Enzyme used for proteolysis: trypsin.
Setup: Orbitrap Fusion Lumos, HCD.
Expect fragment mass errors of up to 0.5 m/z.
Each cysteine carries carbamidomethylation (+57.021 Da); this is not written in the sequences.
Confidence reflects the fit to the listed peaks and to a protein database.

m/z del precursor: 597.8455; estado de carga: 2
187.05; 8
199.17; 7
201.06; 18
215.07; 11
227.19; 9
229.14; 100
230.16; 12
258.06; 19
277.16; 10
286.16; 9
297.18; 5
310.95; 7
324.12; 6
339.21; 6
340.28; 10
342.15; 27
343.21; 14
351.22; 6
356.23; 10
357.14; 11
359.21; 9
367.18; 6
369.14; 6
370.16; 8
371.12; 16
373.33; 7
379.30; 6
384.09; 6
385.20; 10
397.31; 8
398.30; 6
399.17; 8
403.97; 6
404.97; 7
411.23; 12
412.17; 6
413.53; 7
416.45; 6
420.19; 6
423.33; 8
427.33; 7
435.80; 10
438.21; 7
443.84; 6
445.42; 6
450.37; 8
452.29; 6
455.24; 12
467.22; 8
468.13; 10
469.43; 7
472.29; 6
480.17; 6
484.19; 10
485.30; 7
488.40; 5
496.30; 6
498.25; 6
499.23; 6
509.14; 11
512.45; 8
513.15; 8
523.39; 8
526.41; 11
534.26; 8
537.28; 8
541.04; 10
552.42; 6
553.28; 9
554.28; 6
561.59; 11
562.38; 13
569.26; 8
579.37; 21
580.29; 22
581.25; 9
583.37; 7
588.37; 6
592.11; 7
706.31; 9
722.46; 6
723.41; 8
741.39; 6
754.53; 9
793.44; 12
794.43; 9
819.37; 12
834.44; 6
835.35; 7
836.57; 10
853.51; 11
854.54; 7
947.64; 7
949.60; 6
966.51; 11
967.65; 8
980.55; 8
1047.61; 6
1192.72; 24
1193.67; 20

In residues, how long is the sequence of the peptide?
It has 11 residues.

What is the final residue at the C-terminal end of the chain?
Leucine or isoleucine, i.e. L/I.

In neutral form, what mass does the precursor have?
M = (m/z − 1.00728) × 2 = 1193.676 Da.

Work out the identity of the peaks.
y2 = 229.14, y5 = 512.45, y8 = 853.51, b5 = 569.26, b4-NH3 = 438.21, a2 = 201.06, a4 = 427.33, b3 or y3 = 342.15, b4 or y4 = 455.24, y7-NH3 or b7-NH3 = 723.41, b9 or y9 = 966.51, y8 isotope = 854.54

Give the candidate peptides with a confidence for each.
NNLINNGILPL, 98%

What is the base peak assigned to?
m/z 229.14 is assigned as y2, that is, the last 2 residues (PL), charge 1+.

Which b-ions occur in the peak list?
b5.

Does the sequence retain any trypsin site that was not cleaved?
No site was missed.